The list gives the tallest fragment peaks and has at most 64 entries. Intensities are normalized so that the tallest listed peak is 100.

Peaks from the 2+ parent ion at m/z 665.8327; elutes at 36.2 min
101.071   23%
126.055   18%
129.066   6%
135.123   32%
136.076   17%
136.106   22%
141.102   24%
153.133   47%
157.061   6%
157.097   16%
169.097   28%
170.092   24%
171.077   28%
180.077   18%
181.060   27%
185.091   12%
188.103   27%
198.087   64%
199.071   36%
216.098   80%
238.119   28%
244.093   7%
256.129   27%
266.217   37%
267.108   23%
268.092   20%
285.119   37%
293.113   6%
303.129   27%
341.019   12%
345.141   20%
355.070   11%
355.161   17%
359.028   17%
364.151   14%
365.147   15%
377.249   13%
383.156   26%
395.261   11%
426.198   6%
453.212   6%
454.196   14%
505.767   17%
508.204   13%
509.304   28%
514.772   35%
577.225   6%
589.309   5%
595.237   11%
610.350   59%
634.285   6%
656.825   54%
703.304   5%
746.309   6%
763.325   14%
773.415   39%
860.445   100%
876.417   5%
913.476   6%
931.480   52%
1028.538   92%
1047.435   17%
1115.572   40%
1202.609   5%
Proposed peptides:
1. QSSPASYTNELK[+6.0201]: 99%
Calculated monoisotopic mass: 1329.6508 Da | Intensity explained: 80% | Bonds covered: 11 of 11 | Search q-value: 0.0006 | Protein match: LIM domain and actin-binding protein 1 (Lima1, Q9ERG0) | Stretches of unproven order: none
Assignments: a1 (101.071), y1-H2O (135.123), imm. Y (136.076), y1-NH3 (136.106), int. PA-CO (141.102), y1 (153.133), int. SP-CO (157.097), int. PA (169.097), int. SP (185.091), a2 (188.103), b2-H2O (198.087), b2-NH3 (199.071), b2 (216.098), int. SPA-H2O (238.119), int. NE (244.093), int. SPA (256.129), y2 (266.217), b3-H2O (285.119), b3 (303.129), int. TNE (345.141), y3-H2O (377.249), b4-NH3 (383.156), y3 (395.261), b5-H2O (453.212), b5-NH3 (454.196), y9-H2O^2 (505.767), int. YTNE (508.204), y4 (509.304), y9^2 (514.772), y5 (610.350), int. PASYTN (634.285), precursor-H2O^2 (656.825), b7-H2O (703.304), y6 (773.415), y7 (860.445), y8-H2O (913.476), y8 (931.480), y9 (1028.538), b10-H2O (1047.435), y10 (1115.572), y11 (1202.609)

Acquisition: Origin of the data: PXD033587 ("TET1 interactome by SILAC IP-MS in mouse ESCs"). The sample was prepared from Mus musculus. Sample conditions: material: embryonic stem cells; silac mix: Tet1 FLAG IP (light) vs empty vector IP (heavy). The protein sample was treated with trypsin for digestion. The measurements used LTQ Orbitrap Velos as the mass spectrometer and HCD for fragmentation.